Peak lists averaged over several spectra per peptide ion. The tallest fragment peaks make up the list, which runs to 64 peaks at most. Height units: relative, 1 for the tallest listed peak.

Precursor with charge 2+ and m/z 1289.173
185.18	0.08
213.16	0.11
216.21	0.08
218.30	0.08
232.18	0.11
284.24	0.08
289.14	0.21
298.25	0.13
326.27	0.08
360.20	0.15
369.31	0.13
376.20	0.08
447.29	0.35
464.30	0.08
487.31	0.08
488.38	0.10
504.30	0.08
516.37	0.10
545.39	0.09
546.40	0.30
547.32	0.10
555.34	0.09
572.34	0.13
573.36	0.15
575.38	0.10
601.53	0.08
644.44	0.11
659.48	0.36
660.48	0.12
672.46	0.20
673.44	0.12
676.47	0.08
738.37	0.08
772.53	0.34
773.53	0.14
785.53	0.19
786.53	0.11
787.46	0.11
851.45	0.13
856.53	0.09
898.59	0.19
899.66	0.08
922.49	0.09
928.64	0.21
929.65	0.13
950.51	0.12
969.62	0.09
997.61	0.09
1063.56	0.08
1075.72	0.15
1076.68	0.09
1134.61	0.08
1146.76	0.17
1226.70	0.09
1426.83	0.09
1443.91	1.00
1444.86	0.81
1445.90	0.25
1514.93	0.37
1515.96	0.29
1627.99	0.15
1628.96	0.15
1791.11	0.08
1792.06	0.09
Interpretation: LVAC[+57.0215]QSQYLAPAEAFGVLLVNDAK, firm, 99%
Modifications: carbamidomethylation on C4
Fragment annotation: 185.18 a2, 213.16 b2, 218.30 y2, 284.24 b3, 447.29 y4, 546.40 y5, 547.32 y5 13C, 555.34 b5-NH3, 572.34 b5, 659.48 y6, 660.48 y6 13C, 772.53 y7, 773.53 y7 13C, 787.46 b7, 922.49 a8, 928.64 y9, 929.65 y9 13C, 950.51 b8, 1063.56 b9, 1075.72 y10, 1076.68 y10 13C, 1134.61 b10, 1146.76 y11, 1426.83 y14-NH3, 1443.91 y14, 1444.86 y14 13C, 1514.93 y15, 1515.96 y15 13C, 1627.99 y16, 1628.96 y16 13C, 1791.11 y17, 1792.06 y17 13C

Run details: The origin of the sample is Zea mays. MS2 fragmentation method: HCD. Low-resolution MS/MS; allow 0.5 m/z on fragment masses.